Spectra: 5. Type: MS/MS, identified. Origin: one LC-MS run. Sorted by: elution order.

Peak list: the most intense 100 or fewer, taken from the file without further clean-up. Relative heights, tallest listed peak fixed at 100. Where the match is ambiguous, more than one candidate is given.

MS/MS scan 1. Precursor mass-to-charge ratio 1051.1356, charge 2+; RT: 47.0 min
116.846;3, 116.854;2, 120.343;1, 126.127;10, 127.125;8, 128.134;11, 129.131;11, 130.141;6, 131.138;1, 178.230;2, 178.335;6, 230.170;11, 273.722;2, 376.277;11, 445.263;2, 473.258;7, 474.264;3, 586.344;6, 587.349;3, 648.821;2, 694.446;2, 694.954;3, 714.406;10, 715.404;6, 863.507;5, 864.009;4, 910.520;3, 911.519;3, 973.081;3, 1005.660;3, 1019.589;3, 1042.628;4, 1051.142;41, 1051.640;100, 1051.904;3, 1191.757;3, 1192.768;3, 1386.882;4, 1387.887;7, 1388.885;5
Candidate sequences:
1. [TMT6plex]-GGEIQPVSVK[TMT6plex]VGDK[TMT6plex] picked at isotope +1 (prob. 0.90)
Labelled peaks:
* 376.277 = y1
* 1386.882 = y9
* 473.258 = b3
* 586.344 = b4
* 714.406 = b5
* 910.520 = b7
* 445.263 = a3
* 230.170 = cleaved tag
* 126.127 = reporter
* 127.125 = reporter
* 128.134 = reporter
* 129.131 = reporter
* 130.141 = reporter
* 131.138 = reporter
* 474.264 = b3 iso1
* 587.349 = b4 iso1
* 715.404 = b5 iso1
* 911.519 = b7 iso1
* 1387.887 = y9 iso1
* 1388.885 = y9 iso2

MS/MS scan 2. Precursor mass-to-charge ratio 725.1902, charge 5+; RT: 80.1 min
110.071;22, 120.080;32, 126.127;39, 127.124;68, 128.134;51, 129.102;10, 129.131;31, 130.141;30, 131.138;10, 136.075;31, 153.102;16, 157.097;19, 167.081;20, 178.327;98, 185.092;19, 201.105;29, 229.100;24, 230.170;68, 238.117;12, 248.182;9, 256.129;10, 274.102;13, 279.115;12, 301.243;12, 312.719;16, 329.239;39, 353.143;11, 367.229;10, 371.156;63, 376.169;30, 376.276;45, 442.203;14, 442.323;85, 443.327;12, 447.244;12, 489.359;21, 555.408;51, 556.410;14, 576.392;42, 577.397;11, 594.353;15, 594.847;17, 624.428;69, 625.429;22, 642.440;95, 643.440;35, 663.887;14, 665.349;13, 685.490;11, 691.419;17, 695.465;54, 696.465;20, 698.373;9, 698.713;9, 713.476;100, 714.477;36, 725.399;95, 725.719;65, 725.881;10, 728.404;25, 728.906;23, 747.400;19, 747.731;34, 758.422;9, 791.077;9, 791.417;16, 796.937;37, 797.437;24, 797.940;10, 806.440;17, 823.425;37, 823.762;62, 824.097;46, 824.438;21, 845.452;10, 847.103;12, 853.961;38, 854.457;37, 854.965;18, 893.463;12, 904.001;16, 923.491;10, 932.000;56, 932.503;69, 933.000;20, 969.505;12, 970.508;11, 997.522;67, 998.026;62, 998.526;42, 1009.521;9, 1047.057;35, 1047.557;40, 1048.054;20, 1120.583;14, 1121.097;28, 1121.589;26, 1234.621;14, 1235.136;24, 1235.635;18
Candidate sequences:
1. [TMT6plex]-VIISAPSADAPMFVMGVNHEK[TMT6plex]YDN[Deamidated]SLK[TMT6plex] (prob. 0.99)
Labelled peaks:
* 376.276 = y1
* 489.359 = y2
* 576.392 = y3
* 691.419 = y4
* 806.440 = y5
* 969.505 = y6
* 663.887 = y7 2+
* 728.404 = y8 2+
* 796.937 = y9 2+
* 853.961 = y10 2+
* 932.000 = y12 2+
* 997.522 = y13 2+
* 665.349 = y13 3+
* 1047.057 = y14 2+
* 698.373 = y14 3+
* 1120.583 = y15 2+
* 747.400 = y15 3+
* 791.077 = y16 3+
* 1234.621 = y17 2+
* 823.425 = y17 3+
* 847.103 = y18 3+
* 329.239 = b1
* 442.323 = b2
* 555.408 = b3
* 642.440 = b4
* 713.476 = b5
* 845.452 = y10-NH3 2+
* 923.491 = y12-NH3 2+
* 624.428 = b4-H2O
* 695.465 = b5-H2O
* 301.243 = a1
* 129.102 = internal GV-CO
* 157.097 = internal GV
* 167.081 = internal PS-H2O
* 185.092 = internal PS
* 201.105 = internal PM-CO
* 229.100 = internal PM
* 238.117 = internal SAP-H2O
* 256.129 = internal SAP
* 274.102 = internal SAD
* 279.115 = internal MF
* 371.156 = internal PSAD
* 376.169 = internal PMF
* 110.071 = Imm-H
* 120.080 = Imm-F
* 136.075 = Imm-Y
* 230.170 = cleaved tag
* 126.127 = reporter
* 127.124 = reporter
* 128.134 = reporter
* 129.131 = reporter
* 130.141 = reporter
* 131.138 = reporter
* 443.327 = b2 iso1
* 556.410 = b3 iso1
* 577.397 = y3 iso1
* 625.429 = b4-H2O iso1
* 643.440 = b4 iso1
* 696.465 = b5-H2O iso1
* 698.713 = y14 3+ iso1
* 714.477 = b5 iso1
* 728.906 = y8 2+ iso1
* 747.731 = y15 3+ iso1
* 791.417 = y16 3+ iso1
* 797.437 = y9 2+ iso1
* 797.940 = y9 2+ iso2
* 823.762 = y17 3+ iso1
* 824.097 = y17 3+ iso2
* 824.438 = y17 3+ iso3
* 854.457 = y10 2+ iso1
* 854.965 = y10 2+ iso2
* 932.503 = y12 2+ iso1
* 933.000 = y12 2+ iso2
* 970.508 = y6 iso1
* 998.026 = y13 2+ iso1
* 998.526 = y13 2+ iso2
* 1047.557 = y14 2+ iso1
* 1048.054 = y14 2+ iso2

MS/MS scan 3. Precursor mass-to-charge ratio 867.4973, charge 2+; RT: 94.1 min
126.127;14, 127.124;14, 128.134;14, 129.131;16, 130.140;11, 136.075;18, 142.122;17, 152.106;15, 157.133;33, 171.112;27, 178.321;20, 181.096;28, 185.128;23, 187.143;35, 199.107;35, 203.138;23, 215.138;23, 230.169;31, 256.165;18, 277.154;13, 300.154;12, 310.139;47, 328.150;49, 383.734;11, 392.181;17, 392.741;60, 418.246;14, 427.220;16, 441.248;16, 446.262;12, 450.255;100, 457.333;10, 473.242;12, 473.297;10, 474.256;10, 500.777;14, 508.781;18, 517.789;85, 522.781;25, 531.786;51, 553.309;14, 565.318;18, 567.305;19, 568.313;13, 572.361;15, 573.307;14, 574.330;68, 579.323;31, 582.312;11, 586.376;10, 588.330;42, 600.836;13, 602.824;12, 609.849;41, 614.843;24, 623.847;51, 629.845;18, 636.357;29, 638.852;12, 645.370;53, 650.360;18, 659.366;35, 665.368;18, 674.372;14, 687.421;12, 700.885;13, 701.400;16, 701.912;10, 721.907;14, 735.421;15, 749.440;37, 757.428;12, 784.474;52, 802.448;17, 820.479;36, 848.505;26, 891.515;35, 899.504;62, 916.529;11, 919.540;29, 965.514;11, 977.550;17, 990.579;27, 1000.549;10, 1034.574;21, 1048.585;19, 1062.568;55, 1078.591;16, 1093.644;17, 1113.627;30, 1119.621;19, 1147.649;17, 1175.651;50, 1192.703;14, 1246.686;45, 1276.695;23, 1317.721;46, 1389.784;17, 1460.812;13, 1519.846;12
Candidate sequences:
1. LTPTEVK[TMT6plex]DYLAAIA (prob. 0.90)
Labelled peaks:
* 203.138 = y2
* 1093.644 = y8
* 1192.703 = y9
* 1519.846 = y12
* 215.138 = b2
* 1113.627 = b8
* 1276.695 = b9
* 638.852 = b9 2+
* 1389.784 = b10
* 1460.812 = b11
* 185.128 = y2-H2O
* 256.165 = y3-H2O
* 802.448 = y13-NH3 2+
* 629.845 = b9-H2O 2+
* 721.907 = b11-H2O 2+
* 757.428 = b12-H2O 2+
* 187.143 = a2
* 136.075 = Imm-Y
* 230.169 = cleaved tag
* 126.127 = reporter
* 127.124 = reporter
* 128.134 = reporter
* 129.131 = reporter
* 130.140 = reporter

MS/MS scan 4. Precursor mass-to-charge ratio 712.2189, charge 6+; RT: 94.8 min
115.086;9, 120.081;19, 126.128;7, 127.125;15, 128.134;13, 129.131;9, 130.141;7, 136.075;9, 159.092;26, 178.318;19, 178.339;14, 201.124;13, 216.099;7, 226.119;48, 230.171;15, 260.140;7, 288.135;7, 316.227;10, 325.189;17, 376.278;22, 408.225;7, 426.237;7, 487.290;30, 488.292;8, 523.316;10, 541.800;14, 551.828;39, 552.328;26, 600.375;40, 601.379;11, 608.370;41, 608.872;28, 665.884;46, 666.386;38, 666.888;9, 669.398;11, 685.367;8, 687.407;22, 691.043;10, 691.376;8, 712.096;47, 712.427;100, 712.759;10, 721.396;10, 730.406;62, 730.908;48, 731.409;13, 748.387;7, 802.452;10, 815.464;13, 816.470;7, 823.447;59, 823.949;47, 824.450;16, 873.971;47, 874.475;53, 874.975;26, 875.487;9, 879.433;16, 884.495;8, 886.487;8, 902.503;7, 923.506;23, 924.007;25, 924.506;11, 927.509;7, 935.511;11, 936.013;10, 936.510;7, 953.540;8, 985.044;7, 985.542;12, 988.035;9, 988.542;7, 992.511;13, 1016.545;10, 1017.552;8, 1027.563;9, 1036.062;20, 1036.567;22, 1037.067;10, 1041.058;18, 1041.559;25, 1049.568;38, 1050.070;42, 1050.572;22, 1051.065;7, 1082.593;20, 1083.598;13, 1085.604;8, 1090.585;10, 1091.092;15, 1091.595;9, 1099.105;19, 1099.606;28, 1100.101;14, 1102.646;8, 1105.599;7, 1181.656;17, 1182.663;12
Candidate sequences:
1. [TMT6plex]-WALSQSNPSALRETVVEVPQVTWEDIGGLEDVK[TMT6plex]R picked at isotope +1 (prob. 0.99)
Labelled peaks:
* 316.227 = y3 2+
* 523.316 = y7 2+
* 1102.646 = y8
* 551.828 = y8 2+
* 608.370 = y9 2+
* 665.884 = y10 2+
* 730.406 = y11 2+
* 823.447 = y12 2+
* 873.971 = y13 2+
* 923.506 = y14 2+
* 1036.062 = y16 2+
* 691.043 = y16 3+
* 1085.604 = y17 2+
* 487.290 = b2
* 600.375 = b3
* 687.407 = b4
* 815.464 = b5
* 902.503 = b6
* 1016.545 = b7
* 935.511 = b15 2+
* 985.044 = b16 2+
* 1049.568 = b17 2+
* 1099.105 = b18 2+
* 721.396 = y11-H2O 2+
* 669.398 = b4-H2O
* 884.495 = b6-H2O
* 1041.058 = b17-NH3 2+
* 1090.585 = b18-NH3 2+
* 988.542 = a7
* 201.124 = internal LS
* 216.099 = internal SQ
* 226.119 = internal PQ
* 260.140 = internal TW-CO
* 288.135 = internal TW
* 325.189 = internal VPQ
* 426.237 = internal PQVT
* 159.092 = Imm-W
* 230.171 = cleaved tag
* 126.128 = reporter
* 127.125 = reporter
* 128.134 = reporter
* 129.131 = reporter
* 130.141 = reporter
* 488.292 = b2 iso1
* 552.328 = y8 2+ iso1
* 601.379 = b3 iso1
* 608.872 = y9 2+ iso1
* 666.386 = y10 2+ iso1
* 666.888 = y10 2+ iso2
* 691.376 = y16 3+ iso1
* 730.908 = y11 2+ iso1
* 731.409 = y11 2+ iso2
* 816.470 = b5 iso1
* 823.949 = y12 2+ iso1
* 824.450 = y12 2+ iso2
* 874.475 = y13 2+ iso1
* 874.975 = y13 2+ iso2
* 924.007 = y14 2+ iso1
* 924.506 = y14 2+ iso2
* 936.013 = b15 2+ iso1
* 936.510 = b15 2+ iso2
* 985.542 = b16 2+ iso1
* 1017.552 = b7 iso1
* 1036.567 = y16 2+ iso1
* 1037.067 = y16 2+ iso2
* 1041.559 = b17-NH3 2+ iso1
* 1050.070 = b17 2+ iso1
* 1050.572 = b17 2+ iso2
* 1051.065 = b17 2+ iso3
* 1091.092 = b18-NH3 2+ iso1
* 1091.595 = b18-NH3 2+ iso2
* 1099.606 = b18 2+ iso1
* 1100.101 = b18 2+ iso2

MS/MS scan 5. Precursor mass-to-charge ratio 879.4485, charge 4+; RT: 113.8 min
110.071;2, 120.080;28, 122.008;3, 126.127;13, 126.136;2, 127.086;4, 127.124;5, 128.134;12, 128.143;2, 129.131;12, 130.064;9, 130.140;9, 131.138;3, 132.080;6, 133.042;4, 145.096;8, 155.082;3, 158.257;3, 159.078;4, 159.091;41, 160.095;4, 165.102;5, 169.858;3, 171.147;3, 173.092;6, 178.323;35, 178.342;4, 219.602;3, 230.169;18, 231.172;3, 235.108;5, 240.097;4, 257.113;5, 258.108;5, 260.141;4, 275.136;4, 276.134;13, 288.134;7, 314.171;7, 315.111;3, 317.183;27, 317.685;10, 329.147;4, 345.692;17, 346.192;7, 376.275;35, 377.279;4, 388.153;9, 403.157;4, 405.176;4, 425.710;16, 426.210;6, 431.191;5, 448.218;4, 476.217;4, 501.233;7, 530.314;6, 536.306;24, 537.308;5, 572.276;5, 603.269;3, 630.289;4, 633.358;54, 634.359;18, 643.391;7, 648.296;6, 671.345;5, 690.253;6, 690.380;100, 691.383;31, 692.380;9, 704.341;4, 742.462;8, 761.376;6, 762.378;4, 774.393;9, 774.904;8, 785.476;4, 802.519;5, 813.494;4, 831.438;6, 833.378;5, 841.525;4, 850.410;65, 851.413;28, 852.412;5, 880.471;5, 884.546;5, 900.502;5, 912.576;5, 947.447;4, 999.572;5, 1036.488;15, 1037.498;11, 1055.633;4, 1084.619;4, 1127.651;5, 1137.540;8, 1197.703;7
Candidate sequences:
1. TAFQEALDAAGDK[TMT6plex]LVVVDFSATWC[Carbamidomethyl]GPC[Carbamidomethyl]K[TMT6plex] (prob. 0.90)
Labelled peaks:
* 376.275 = y1
* 536.306 = y2
* 633.358 = y3
* 317.183 = y3 2+
* 690.380 = y4
* 345.692 = y4 2+
* 850.410 = y5
* 425.710 = y5 2+
* 1036.488 = y6
* 1137.540 = y7
* 173.092 = b2
* 448.218 = b4
* 648.296 = b6
* 761.376 = b7
* 947.447 = b9
* 774.393 = b13 2+
* 260.141 = y2-NH3 2+
* 833.378 = y5-NH3
* 155.082 = b2-H2O
* 431.191 = b4-NH3
* 630.289 = b6-H2O
* 145.096 = a2
* 159.078 = internal SA
* 235.108 = internal FS
* 240.097 = internal QE-H2O
* 258.108 = internal QE
* 276.134 = internal FQ
* 288.134 = internal TW
* 314.171 = internal EAL
* 315.111 = internal C[Carbamidomethyl]GP
* 329.147 = internal QEA
* 405.176 = internal FQE
* 530.314 = internal GDK[TMT6plex]
* 120.080 = Imm-F
* 133.042 = Imm-C(cam)
* 159.091 = Imm-W
* 230.169 = cleaved tag
* 126.127 = reporter
* 126.136 = reporter
* 127.124 = reporter
* 128.134 = reporter
* 128.143 = reporter
* 129.131 = reporter
* 130.140 = reporter
* 131.138 = reporter
* 160.095 = Imm-W iso1
* 231.172 = cleaved tag iso1
* 317.685 = y3 2+ iso1
* 346.192 = y4 2+ iso1
* 377.279 = y1 iso1
* 426.210 = y5 2+ iso1
* 537.308 = y2 iso1
* 634.359 = y3 iso1
* 691.383 = y4 iso1
* 692.380 = y4 iso2
* 762.378 = b7 iso1
* 851.413 = y5 iso1
* 852.412 = y5 iso2
* 1037.498 = y6 iso1

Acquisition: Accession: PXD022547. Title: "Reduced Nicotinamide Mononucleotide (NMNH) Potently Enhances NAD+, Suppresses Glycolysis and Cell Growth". Sampled organism(s): Homo sapiens. Experimental condition: material: cultured cells. Enzymatic digestion was performed using trypsin. These are HCD spectra acquired on Orbitrap Fusion Lumos.